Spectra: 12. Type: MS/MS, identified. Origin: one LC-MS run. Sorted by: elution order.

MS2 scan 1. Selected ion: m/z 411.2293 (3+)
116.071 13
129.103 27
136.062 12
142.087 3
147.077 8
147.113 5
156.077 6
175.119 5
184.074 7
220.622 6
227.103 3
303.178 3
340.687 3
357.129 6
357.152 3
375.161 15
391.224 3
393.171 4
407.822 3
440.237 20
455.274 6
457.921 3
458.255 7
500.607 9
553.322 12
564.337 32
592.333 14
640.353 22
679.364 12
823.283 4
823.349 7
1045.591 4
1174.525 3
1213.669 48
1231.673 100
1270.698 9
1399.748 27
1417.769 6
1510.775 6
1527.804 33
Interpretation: IRNAHSIHQR (0.99)
Modified residues: none; Bond coverage: 6 of 9; Order not fixed by the main ion series: I1-A4
Annotated peaks:
| m/z | ion |
|---|---|
| 175.12 | y1 |
| 220.62 | y3 2+ |
| 303.18 | y2 |
| 440.24 | y3 |
| 455.27 | b4 |
| 553.32 | y4 |
| 564.34 | a5 |
| 592.33 | b5 |
| 640.35 | y5 |
| 679.36 | b6 |
| 1231.67 | p |

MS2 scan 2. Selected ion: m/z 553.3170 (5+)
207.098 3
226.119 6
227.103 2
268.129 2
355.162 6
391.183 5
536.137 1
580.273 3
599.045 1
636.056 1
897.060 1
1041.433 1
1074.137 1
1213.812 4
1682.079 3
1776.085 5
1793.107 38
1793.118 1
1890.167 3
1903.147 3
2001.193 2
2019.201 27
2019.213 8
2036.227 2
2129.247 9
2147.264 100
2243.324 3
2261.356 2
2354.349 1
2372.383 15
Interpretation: SKQKKKKTKKPKEPQPEQPQPSTS (0.90)
Modified residues: none; Bond coverage: 7 of 23; Source protein: ATP-dependent RNA helicase DDX24 (DDX24, Q9GZR7); Protein's organism: Homo sapiens; Order not fixed by the main ion series: S1-K10, P11-Q15, P19-Q20, P21-S22, T23-S24
Annotated peaks:
| m/z | ion |
|---|---|
| 207.10 | y2 |
| 226.12 | PQ internal |
| 227.10 | EP internal |
| 355.16 | EPQ internal |
| 391.18 | y4 |
| 580.27 | PQPEQ internal |
| 897.06 | b15 2+ |
| 1074.14 | b18 2+ |
| 1213.81 | b10 |
| 1776.09 | b15-NH3 |
| 1793.11 | b15 |
| 1890.17 | b16 |
| 2001.19 | b17-H2O |
| 2019.21 | b17 |
| 2129.25 | b18-H2O |
| 2147.26 | b18 |
| 2372.38 | b20 |

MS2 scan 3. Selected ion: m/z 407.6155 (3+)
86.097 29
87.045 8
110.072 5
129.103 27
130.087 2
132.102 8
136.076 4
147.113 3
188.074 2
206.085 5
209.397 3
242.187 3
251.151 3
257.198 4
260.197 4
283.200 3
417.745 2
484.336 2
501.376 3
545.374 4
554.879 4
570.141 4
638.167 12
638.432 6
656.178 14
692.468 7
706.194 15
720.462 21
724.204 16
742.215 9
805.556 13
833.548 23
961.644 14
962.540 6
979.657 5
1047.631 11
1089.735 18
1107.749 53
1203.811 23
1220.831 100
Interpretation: KRAKVHIKKL (0.99)
Modified residues: none; Bond coverage: 6 of 9; Source protein: Max dimerization protein 4 (MXD4, Q14582); Protein's organism: Homo sapiens; Order not fixed by the main ion series: K1-K4
Annotated peaks:
| m/z | ion |
|---|---|
| 86.10 | L/I immonium |
| 110.07 | H immonium |
| 132.10 | y1 |
| 242.19 | y2-H2O |
| 260.20 | y2 |
| 283.20 | b5-H2O 2+ |
| 484.34 | b4 |
| 501.38 | y4 |
| 545.37 | b9 2+ |
| 638.43 | y5 |
| 692.47 | a6 |
| 720.46 | b6 |
| 805.56 | a7 |
| 833.55 | b7 |
| 961.64 | b8 |
| 1089.74 | b9 |
| 1220.83 | p |

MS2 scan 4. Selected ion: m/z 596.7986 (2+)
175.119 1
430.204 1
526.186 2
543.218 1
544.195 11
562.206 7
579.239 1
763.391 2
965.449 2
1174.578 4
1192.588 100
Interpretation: ARSDSEATISR (0.90)
Modified residues: none; Bond coverage: 3 of 10; Source protein: Centrosomal protein of 170 kDa (CEP170, Q5SW79); Protein's organism: Homo sapiens; Order not fixed by the main ion series: A1-R2, S3-D4, S5-S10
Annotated peaks:
| m/z | ion |
|---|---|
| 175.12 | y1 |
| 430.20 | b4 |
| 763.39 | y7 |
| 965.45 | y9 |
| 1192.59 | p |

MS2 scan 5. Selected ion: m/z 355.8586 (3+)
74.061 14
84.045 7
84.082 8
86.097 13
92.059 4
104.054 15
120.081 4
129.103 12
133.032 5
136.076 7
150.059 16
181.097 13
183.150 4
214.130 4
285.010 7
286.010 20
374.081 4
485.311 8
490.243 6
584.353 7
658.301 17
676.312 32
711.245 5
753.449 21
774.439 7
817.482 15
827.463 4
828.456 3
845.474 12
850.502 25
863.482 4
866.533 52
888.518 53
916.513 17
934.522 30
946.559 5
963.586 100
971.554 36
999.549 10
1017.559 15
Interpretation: ARFDRKAAM (0.90)
Modified residues: none; Bond coverage: 4 of 8; Source protein: Spectrin beta chain, non-erythrocytic 2 (SPTBN2, O15020); Protein's organism: Homo sapiens; Order not fixed by the main ion series: A1-D4, R5-K6
Annotated peaks:
| m/z | ion |
|---|---|
| 84.08 | K-NH3 immonium |
| 104.05 | M immonium |
| 120.08 | F immonium |
| 150.06 | y1 |
| 490.24 | b4 |
| 774.44 | b6 |
| 817.48 | a7 |
| 827.46 | b7-H2O |
| 828.46 | b7-NH3 |
| 845.47 | b7 |
| 888.52 | a8 |
| 916.51 | b8 |

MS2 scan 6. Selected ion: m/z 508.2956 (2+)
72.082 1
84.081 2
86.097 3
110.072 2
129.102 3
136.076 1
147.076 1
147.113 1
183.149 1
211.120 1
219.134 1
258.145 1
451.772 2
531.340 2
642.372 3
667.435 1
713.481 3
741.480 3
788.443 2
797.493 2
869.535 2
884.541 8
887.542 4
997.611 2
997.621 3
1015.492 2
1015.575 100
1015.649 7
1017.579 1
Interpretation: ARAIVRQAM (0.90)
Modified residues: none; Bond coverage: 2 of 8; Source protein: Transformation/transcription domain-associated protein (TRRAP, Q9Y4A5); Protein's organism: Homo sapiens; Order not fixed by the main ion series: A1-R2, A3-R6, Q7-M9
Annotated peaks:
| m/z | ion |
|---|---|
| 72.08 | V immonium |
| 86.10 | L/I immonium |
| 211.12 | b2-NH3 |
| 667.44 | b6 |
| 788.44 | y7 |

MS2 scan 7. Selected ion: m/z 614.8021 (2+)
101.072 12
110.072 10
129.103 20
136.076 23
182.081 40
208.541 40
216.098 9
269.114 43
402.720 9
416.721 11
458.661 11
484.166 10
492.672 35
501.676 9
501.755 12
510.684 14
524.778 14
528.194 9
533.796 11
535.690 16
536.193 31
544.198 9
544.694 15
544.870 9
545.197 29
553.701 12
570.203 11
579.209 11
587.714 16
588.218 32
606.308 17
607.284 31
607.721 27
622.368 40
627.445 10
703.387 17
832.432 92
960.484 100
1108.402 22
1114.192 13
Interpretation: KRFEAAEQSY (0.90)
Modified residues: none; Bond coverage: 4 of 9; Source protein: Protein O-mannosyl-transferase TMTC4 (TMTC4, Q5T4D3); Protein's organism: Homo sapiens; Order not fixed by the main ion series: K1-A6
Annotated peaks:
| m/z | ion |
|---|---|
| 101.07 | Q immonium |
| 136.08 | Y immonium |
| 182.08 | y1 |
| 269.11 | y2 |
| 416.72 | b7 2+ |
| 703.39 | b6 |
| 832.43 | b7 |
| 960.48 | b8 |

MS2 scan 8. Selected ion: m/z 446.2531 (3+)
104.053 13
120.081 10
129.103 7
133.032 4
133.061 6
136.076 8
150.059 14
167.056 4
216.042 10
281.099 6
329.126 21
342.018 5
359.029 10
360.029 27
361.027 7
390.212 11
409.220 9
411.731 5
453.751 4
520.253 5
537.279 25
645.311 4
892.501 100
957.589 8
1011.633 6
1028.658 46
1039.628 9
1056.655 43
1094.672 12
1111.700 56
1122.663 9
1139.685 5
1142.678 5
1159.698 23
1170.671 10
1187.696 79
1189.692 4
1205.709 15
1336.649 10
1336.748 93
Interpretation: RRVRNKFVMM (0.90)
Modified residues: none; Bond coverage: 3 of 9; Source protein: Transcription elongation factor A protein-like 8 (TCEAL8, Q8IYN2); Protein's organism: Homo sapiens; Order not fixed by the main ion series: R1-F7
Annotated peaks:
| m/z | ion |
|---|---|
| 104.05 | M immonium |
| 120.08 | F immonium |
| 150.06 | y1 |
| 281.10 | y2 |
| 390.21 | NKF internal |
| 957.59 | b7 |
| 1028.66 | a8 |
| 1039.63 | b8-NH3 |
| 1056.66 | b8 |
| 1159.70 | a9 |
| 1170.67 | b9-NH3 |
| 1187.70 | b9 |
| 1336.75 | p |

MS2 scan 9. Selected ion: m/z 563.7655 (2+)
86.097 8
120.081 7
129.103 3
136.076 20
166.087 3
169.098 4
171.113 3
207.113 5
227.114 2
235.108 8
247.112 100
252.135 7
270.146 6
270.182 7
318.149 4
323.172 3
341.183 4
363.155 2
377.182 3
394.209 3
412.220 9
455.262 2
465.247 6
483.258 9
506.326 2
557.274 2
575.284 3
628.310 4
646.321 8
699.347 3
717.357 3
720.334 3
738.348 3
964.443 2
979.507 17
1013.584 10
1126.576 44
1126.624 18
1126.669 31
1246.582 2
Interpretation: YAYPATAAAPM (0.90)
Modified residues: none; Bond coverage: 4 of 10; Source protein: Probable ATP-dependent RNA helicase DDX5 (DDX5, P17844); Protein's organism: Homo sapiens; Order not fixed by the main ion series: Y1-A2, Y3-A7, P10-M11
Annotated peaks:
| m/z | ion |
|---|---|
| 136.08 | Y immonium |
| 207.11 | a2 |
| 235.11 | b2 |
| 247.11 | y2 |
| 252.14 | PAT-H2O internal |
| 270.15 | PAT internal |
| 318.15 | y3 |
| 341.18 | PATA internal |
| 412.22 | PATAA internal |
| 483.26 | PATAAA internal |
| 720.33 | b7-H2O |
| 738.35 | b7 |

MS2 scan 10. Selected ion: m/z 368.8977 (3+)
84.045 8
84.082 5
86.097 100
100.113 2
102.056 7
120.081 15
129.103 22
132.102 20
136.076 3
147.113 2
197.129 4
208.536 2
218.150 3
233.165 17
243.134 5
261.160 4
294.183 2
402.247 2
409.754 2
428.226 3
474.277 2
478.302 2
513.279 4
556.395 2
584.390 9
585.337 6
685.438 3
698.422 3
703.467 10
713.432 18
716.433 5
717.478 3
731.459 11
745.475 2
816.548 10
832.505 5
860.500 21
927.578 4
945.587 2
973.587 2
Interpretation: IFKSRLVEL (0.98)
Modified residues: none; Bond coverage: 4 of 8; Source protein: B-cell receptor-associated protein 31 (BCAP31, P51572); Protein's organism: Homo sapiens; Order not fixed by the main ion series: I1-F2, S4-L6, V7-E8
Annotated peaks:
| m/z | ion |
|---|---|
| 84.05 | E-H2O immonium |
| 84.08 | K-NH3 immonium |
| 86.10 | L/I immonium |
| 102.06 | E immonium |
| 120.08 | F immonium |
| 132.10 | y1 |
| 233.17 | a2 |
| 243.13 | y2-H2O |
| 261.16 | b2 |
| 698.42 | y6-H2O |
| 716.43 | y6 |
| 717.48 | a6 |
| 745.48 | b6 |
| 945.59 | a8 |
| 973.59 | b8 |

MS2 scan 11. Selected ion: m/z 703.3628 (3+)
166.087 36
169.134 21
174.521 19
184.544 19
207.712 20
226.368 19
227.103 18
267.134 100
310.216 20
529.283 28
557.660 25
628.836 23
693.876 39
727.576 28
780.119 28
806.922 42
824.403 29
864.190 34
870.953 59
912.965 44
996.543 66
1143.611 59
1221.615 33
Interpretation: PVIRSVSEQFKDPEQTTF (0.90)
Modified residues: none; Bond coverage: 8 of 17; Source protein: ATPase GET3 (GET3, O43681); Protein's organism: Homo sapiens; Order not fixed by the main ion series: P1-I3, R4-Q9, K11-D12, P13-E14
Annotated peaks:
| m/z | ion |
|---|---|
| 166.09 | y1 |
| 169.13 | a2 |
| 227.10 | PE internal |
| 267.13 | y2 |
| 310.22 | b3 |
| 693.88 | b12 2+ |
| 806.92 | b14 2+ |
| 870.95 | b15 2+ |
| 912.97 | b16-NH3 2+ |
| 996.54 | b9 |
| 1143.61 | b10 |

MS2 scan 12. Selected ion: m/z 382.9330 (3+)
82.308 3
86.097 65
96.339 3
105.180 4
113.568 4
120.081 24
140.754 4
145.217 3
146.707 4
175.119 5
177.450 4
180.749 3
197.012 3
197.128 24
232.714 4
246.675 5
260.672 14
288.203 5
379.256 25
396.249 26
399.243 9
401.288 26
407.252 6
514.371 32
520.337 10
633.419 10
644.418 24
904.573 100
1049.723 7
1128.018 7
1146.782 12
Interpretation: HRLLLLLLR (0.99)
Modified residues: none; Bond coverage: 6 of 8; Source protein: Junctional adhesion molecule B (JAM2, P57087); Protein's organism: Homo sapiens; Order not fixed by the main ion series: H1-L3
Annotated peaks:
| m/z | ion |
|---|---|
| 86.10 | L/I immonium |
| 175.12 | y1 |
| 260.67 | b4 2+ |
| 288.20 | y2 |
| 379.26 | a3 |
| 401.29 | y3 |
| 407.25 | b3 |
| 514.37 | y4 |
| 520.34 | b4 |
| 633.42 | b5 |
| 1146.78 | p |

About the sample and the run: The sample was sourced from Homo sapiens. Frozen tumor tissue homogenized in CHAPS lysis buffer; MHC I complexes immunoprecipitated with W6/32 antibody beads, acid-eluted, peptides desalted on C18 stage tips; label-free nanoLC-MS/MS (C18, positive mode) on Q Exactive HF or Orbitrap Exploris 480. The sample: material: lung tumor tissue; clinical group: non-small cell lung carcinoma; extract: MHC class I immunoprecipitation (W6/32), eluted peptides. The samples were not digested with a protease.